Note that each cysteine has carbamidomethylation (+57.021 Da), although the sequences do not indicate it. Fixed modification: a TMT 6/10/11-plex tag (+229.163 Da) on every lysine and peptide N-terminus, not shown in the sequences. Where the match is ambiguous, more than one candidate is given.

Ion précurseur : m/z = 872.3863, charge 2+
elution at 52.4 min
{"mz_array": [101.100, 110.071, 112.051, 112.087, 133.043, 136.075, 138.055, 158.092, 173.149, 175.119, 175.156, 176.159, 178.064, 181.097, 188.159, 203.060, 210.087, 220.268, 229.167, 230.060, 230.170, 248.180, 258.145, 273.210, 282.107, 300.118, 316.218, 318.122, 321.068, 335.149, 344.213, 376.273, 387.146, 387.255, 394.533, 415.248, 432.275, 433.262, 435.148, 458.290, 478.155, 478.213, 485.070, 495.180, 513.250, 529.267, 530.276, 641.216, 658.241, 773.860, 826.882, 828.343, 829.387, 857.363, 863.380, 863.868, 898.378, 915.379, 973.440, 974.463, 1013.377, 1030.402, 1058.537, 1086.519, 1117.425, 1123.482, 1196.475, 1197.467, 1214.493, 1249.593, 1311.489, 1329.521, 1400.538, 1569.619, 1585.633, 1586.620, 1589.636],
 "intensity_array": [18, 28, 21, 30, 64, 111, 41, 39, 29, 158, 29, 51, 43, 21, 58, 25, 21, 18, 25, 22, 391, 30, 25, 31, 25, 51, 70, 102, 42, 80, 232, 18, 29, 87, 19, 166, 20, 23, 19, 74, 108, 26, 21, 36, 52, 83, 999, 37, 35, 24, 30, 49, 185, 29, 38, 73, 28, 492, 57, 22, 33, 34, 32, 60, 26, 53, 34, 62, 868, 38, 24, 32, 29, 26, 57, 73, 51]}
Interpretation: NADPSDSGLYCCR
Match confidence: 99%
Modified residues: only the fixed ones; Molecular formula: C67[13C]4H111N20[15N]O26S2; Calculated monoisotopic mass: 1742.7555 Da; Precursor mass error: +1.5 ppm; Share of listed intensity explained: 80%; Bond coverage: 12 of 12; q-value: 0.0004; Protein: Hepatitis A virus cellular receptor 1 (MGC137099, Q2KII3)
Annotated peaks: 530.276 -> b3; 1214.493 -> y10; 915.379 -> y7; 230.170 -> cleaved tag; 344.213 -> b1; 829.387 -> b6; 415.248 -> b2; 175.119 -> y1; 136.075 -> immonium Y; 478.155 -> y3-NH3; 318.122 -> y2-NH3; 387.255 -> a2; 335.149 -> y2; 863.868 -> precursor-NH3^2; 316.218 -> a1; 133.043 -> immonium C(cam); 1197.467 -> y10-NH3; 1086.519 -> b9; 973.440 -> b8; 513.250 -> b3-NH3; 300.118 -> internal DPS; 828.343 -> y6; 321.068 -> internal CC; 158.092 -> y1-NH3; 1249.593 -> b10; 863.380 -> precursor-H2O^2; 641.216 -> y4-NH3; 495.180 -> y3; 658.241 -> y4; 1030.402 -> y8; 1196.475 -> y10-H2O; 1013.377 -> y8-NH3; 1329.521 -> y11; 112.087 -> immonium R-NH3; 1400.538 -> y12; 1117.425 -> y9; 258.145 -> internal SGL; 282.107 -> internal DPS-H2O

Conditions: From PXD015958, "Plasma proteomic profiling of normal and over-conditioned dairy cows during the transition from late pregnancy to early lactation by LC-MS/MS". Species of origin: Bos taurus. Conditions of this sample: strain: Holstein; material: blood plasma. The proteins were cleaved with trypsin. Which instrument? Q Exactive Plus.